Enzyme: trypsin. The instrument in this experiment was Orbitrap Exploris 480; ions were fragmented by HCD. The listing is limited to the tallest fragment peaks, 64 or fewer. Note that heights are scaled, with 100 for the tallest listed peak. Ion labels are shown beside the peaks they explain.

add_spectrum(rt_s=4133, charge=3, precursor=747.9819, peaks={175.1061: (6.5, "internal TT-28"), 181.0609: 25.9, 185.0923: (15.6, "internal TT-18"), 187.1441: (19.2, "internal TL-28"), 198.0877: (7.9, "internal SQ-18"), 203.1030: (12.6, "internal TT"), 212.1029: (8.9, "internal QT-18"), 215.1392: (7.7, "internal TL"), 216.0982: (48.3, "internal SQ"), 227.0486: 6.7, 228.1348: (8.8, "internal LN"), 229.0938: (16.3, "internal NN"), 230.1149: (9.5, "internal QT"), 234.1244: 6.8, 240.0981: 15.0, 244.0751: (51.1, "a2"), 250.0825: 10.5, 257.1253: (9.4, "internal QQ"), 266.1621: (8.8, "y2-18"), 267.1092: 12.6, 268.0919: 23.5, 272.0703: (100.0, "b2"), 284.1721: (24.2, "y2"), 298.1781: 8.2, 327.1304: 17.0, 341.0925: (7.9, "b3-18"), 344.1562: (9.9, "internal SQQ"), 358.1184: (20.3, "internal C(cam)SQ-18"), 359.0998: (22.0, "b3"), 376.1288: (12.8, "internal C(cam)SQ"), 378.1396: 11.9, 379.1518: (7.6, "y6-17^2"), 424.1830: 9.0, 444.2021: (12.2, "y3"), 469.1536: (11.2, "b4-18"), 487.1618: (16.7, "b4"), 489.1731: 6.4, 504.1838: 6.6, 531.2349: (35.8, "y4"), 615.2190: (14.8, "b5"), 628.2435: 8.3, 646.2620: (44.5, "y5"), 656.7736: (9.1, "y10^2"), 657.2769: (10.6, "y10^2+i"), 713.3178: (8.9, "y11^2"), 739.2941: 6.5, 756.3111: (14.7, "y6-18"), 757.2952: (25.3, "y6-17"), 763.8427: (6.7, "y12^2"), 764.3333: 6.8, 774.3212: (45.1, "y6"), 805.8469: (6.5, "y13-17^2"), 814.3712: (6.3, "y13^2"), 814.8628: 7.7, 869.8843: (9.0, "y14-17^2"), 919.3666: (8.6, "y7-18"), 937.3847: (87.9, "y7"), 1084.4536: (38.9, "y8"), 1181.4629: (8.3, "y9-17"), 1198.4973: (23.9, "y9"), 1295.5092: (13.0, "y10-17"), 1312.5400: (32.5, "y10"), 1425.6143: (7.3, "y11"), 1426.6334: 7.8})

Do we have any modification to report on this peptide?
Yes, report cyclisation to pyroglutamate on the N-terminus, carbamidomethylation on C2 and carbamidomethylation on C16.

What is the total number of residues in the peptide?
The peptide has 18 residues.

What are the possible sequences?
(pyro)-QC(cam)SQQTTLNNFYQDSC(cam)HK
Certainty: firm
Competing matches: none

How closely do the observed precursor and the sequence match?
Theory gives m/z 747.9811; the error is then +1.0 ppm.